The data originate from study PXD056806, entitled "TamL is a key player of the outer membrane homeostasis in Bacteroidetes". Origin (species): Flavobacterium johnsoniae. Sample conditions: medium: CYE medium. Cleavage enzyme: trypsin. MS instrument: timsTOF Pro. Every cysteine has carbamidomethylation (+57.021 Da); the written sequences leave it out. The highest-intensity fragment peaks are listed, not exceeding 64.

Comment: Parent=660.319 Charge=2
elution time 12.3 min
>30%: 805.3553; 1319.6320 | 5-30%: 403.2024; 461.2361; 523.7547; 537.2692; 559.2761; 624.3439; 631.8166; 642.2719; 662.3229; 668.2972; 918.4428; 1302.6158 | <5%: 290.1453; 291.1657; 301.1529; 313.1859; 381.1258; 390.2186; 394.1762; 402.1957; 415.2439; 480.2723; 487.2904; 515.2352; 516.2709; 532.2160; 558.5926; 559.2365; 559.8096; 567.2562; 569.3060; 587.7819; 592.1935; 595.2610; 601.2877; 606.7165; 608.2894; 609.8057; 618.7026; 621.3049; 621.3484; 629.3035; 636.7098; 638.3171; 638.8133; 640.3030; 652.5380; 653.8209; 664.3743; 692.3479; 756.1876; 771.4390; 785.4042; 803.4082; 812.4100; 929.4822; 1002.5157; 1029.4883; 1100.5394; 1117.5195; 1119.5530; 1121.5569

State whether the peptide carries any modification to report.
No.

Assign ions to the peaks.
| m/z | ion |
|---|---|
| 290.15 | y(2) +RD |
| 567.26 | y(4) +NY |
| 668.30 | y(5) +T |
| 805.36 | y(6) +H |
| 918.44 | y(7) +I |
| 523.75 | y(8)++ +Q |
| 1117.52 | y(9) +A |
| 559.28 | y(9)++ |
| 609.81 | y(10)++ +T |
| 402.20 | b(4) |
| 394.18 | y(6)-H2O++ |
| 1029.49 | y(8)-NH3 |
| 515.24 | y(8)-NH3++ |
| 601.29 | y(10)-NH3++ |
| 1319.63 | prec |
| 301.15 | int(TAQ) |
| 313.19 | int(AQI) |

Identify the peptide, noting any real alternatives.
TTAQIHTNYRD [0.99]

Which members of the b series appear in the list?
b4.

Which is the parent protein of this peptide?
Outer membrane protein beta-barrel domain-containing protein (BKM63_07515, A0A1J7CAI1), residues 253 to 263.